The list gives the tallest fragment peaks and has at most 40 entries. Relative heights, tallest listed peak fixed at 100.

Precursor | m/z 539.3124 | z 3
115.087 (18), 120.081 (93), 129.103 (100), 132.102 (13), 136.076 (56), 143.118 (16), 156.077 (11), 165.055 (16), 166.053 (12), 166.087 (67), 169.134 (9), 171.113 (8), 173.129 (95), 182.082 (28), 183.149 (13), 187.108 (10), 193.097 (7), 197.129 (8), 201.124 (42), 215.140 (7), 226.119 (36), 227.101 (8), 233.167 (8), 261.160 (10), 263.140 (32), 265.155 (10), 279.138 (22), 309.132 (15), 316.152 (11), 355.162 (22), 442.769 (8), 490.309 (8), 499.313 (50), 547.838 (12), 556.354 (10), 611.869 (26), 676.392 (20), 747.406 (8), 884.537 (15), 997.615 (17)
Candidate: KRKVGTVDLPQEVF
Assignment confidence: 0.90
Elemental formula: C73H122N20O21
Mass error: +3.7 ppm
Backbone bonds with an ion: 6 of 13
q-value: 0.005
Source protein: Large ribosomal subunit protein uL4 (rplD, A0A0K2G9L7)
Species: Nitrospira moscoviensis
Observed mass: 1614.915 Da
Specificity: one end was not made by the enzyme
Annotation:
| m/z | ion |
|---|---|
| 120.081 | F immonium |
| 166.087 | y1 |
| 265.155 | y2 |
| 316.152 | TVD internal |
| 355.162 | PQE internal |
| 442.769 | b8 2+ |
| 490.309 | b9-H2O 2+ |
| 499.313 | b9 2+ |
| 547.838 | b10 2+ |
| 611.869 | b11 2+ |
| 676.392 | b12 2+ |
| 884.537 | b8 |
| 997.615 | b9 |

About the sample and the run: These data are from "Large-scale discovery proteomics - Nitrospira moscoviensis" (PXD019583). Biological source: Nitrospira moscoviensis. Conditions of this sample: strain: M-1; genome: NZ_CP011801.1; material: cells; medium: NOB mineral salts medium with nitrite; setting: membrane bioreactor, steady state; extract: membrane protein fraction (DDM solubilised). Peptides were generated by digestion with chymotrypsin. Acquired on Q Exactive.